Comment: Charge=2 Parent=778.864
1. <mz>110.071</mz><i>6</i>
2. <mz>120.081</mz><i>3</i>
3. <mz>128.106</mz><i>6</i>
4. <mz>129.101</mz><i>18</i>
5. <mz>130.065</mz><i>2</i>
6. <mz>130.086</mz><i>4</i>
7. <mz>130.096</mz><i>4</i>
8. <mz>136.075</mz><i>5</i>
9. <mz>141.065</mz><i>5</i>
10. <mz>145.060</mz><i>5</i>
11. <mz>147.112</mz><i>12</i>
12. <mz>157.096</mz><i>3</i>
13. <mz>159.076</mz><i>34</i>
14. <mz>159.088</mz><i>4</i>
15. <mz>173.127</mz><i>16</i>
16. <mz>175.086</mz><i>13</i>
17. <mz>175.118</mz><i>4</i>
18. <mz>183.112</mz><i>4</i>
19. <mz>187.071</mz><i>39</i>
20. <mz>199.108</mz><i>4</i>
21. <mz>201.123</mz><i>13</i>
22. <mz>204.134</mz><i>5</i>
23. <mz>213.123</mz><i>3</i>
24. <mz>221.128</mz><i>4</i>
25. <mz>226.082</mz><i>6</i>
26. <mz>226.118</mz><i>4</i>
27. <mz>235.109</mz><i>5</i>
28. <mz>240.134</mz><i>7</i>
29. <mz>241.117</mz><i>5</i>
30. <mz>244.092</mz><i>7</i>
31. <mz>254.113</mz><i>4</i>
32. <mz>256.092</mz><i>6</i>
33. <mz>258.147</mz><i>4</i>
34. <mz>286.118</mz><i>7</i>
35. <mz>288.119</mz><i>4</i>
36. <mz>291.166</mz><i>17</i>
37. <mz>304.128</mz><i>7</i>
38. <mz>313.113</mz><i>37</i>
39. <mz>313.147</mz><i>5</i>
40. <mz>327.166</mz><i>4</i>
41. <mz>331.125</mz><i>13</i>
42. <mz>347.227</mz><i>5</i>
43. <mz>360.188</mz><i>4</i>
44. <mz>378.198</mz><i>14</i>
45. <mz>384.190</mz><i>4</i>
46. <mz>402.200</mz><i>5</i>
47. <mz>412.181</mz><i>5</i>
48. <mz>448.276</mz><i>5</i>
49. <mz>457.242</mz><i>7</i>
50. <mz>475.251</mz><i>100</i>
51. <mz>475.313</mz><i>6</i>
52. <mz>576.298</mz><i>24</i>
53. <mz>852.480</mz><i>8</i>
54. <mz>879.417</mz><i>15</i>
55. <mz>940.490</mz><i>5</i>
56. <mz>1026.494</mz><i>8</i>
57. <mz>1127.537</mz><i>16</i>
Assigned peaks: 147.11: y1+, 204.13: y2+, 291.17: y3+, 378.20: y4+, 475.25: y5+, 576.30: y6+, 879.42: y8+, 1026.49: y9+, 1127.54: y10+, 187.07: b2+, 331.13: b4+, 129.10: y1-H2O+, 130.09: y1-NH3+, 360.19: y4-H2O+, 457.24: y5-H2O+, 256.09: b3-H2O+, 313.11: b4-H2O+, 412.18: b5-H2O+, 159.08: a2+, 145.06: SG internal, 157.10: GV internal, 173.13: VT-CO internal, 183.11: VT-H2O internal, 199.11: TP internal, 201.12: VT internal, 286.12: TW[+15.9949]-H2O internal, 304.13: TW[+15.9949] internal, 120.08: immonium F
Rank 1: DASGVTFTW[+15.9949]TPSSGK, 0.75
Precursor neutral mass: 1555.713 Da

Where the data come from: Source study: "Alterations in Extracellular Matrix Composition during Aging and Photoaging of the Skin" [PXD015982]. Biological source: Homo sapiens. The study examines how intrinsic aging and photoaging change the proteomic composition of the human dermal extracellular matrix. Skin from six donors in two groups (likely young and aged) was sampled at the hip, the inner arm (sun-protected) and the forearm (sun-exposed). Each sample was split into sequential cellular, soluble ECM and insoluble ECM fractions, which were analysed separately. Experimental condition: material: skin, inner arm (sun-protected); extract: cellular fraction (NaCl/CHAPS). Digest: trypsin. The measurements were made on LTQ Orbitrap Velos.